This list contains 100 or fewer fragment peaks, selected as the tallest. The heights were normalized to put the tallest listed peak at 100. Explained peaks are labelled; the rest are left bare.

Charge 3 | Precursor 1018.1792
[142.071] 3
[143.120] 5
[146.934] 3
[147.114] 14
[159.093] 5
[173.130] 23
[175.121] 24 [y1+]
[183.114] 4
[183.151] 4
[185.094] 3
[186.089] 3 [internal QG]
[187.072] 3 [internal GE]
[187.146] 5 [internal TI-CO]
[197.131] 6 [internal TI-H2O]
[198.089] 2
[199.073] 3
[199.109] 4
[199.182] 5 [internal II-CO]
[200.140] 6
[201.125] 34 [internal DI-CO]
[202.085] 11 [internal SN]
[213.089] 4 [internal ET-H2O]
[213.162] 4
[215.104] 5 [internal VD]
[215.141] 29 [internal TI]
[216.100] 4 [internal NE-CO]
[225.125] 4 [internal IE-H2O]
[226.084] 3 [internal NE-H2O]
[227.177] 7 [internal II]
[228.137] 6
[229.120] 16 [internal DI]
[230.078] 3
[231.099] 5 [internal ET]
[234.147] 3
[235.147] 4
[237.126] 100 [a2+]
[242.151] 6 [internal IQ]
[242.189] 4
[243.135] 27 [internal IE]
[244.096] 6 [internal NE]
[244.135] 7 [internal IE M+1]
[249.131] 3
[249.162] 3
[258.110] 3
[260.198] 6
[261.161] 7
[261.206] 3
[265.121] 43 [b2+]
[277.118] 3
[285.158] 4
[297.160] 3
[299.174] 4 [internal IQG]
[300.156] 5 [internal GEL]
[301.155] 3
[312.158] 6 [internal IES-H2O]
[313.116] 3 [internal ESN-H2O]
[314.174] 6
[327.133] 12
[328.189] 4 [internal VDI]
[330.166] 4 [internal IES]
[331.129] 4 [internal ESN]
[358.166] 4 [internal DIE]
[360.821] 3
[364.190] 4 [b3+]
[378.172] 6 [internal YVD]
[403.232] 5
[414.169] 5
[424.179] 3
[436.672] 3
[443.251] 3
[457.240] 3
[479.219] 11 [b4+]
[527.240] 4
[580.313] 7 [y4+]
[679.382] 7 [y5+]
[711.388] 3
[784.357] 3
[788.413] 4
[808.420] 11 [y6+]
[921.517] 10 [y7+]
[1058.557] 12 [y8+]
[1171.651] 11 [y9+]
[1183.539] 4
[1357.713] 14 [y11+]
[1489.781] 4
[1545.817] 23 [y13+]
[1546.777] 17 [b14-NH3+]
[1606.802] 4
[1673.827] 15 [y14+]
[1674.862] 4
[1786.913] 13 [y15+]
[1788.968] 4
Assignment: TYVDIESNETIIQGMGELHLEVYIER via the M+1 peak [fair]; else TYVDIESN[Deamidated]ETIIQGMGELHLEVYIER [speculative]
The extra dalton could be deamidation or an isotope peak.
Precursor neutral mass: 3051.516 Da (M+1 peak)

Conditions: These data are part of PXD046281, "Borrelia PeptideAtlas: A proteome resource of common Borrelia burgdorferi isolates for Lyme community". organism=Borreliella burgdorferi. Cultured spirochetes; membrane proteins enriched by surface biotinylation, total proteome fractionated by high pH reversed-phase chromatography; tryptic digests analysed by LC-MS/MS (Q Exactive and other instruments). Sample conditions: strain: B31; time: stationary phase; method: Q Exactive.